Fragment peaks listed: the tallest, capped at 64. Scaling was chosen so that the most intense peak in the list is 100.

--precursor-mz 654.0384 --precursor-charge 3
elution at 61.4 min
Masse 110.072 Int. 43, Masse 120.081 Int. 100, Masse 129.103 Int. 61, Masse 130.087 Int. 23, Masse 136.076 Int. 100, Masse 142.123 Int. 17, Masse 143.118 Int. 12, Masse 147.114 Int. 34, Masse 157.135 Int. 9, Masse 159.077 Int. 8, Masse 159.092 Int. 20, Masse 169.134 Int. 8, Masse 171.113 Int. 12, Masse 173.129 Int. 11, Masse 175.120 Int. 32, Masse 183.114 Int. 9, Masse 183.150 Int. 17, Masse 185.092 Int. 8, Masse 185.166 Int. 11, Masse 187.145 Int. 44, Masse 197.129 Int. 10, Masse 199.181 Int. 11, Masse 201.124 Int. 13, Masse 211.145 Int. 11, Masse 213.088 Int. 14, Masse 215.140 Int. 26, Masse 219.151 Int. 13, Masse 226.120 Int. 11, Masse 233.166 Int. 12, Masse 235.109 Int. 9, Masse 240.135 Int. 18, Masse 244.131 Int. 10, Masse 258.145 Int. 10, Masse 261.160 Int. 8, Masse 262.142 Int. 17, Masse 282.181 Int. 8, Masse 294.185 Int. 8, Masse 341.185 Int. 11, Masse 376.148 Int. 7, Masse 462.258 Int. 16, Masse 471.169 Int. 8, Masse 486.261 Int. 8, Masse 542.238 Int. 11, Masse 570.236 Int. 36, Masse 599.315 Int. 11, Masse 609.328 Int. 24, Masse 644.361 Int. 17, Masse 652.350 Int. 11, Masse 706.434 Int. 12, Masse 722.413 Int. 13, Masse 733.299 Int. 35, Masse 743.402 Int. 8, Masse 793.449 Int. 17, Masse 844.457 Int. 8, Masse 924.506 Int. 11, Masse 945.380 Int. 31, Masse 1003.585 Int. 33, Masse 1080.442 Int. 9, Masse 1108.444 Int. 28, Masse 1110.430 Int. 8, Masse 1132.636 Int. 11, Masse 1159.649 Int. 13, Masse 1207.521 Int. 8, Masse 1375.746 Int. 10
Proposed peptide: ITGTVLDKEPLAIFSIDK
Estimated confidence: low
Next best: ITGTVIDKEPLAIFSIDK, low
I/L variants: identical fragment masses.
Observed mass: 1959.093 Da
Assigned peaks (top candidate):
147.114	y_1
262.142	y_2
462.258	y_4
609.328	y_5
722.413	y_6
793.449	y_7
1003.585	y_9
1132.636	y_10
1375.746	y_12
215.140	b_2
129.103	y_1-18
130.087	y_1-17
244.131	y_2-18
197.129	b_2-18
187.145	a_2
240.135	internal-GTV-18
258.145	internal-GTV
282.181	internal-PLA
486.261	internal-LDKE
120.081	imm. F

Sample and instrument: The peptides result from digestion with trypsin. How were the ions fragmented? By HCD.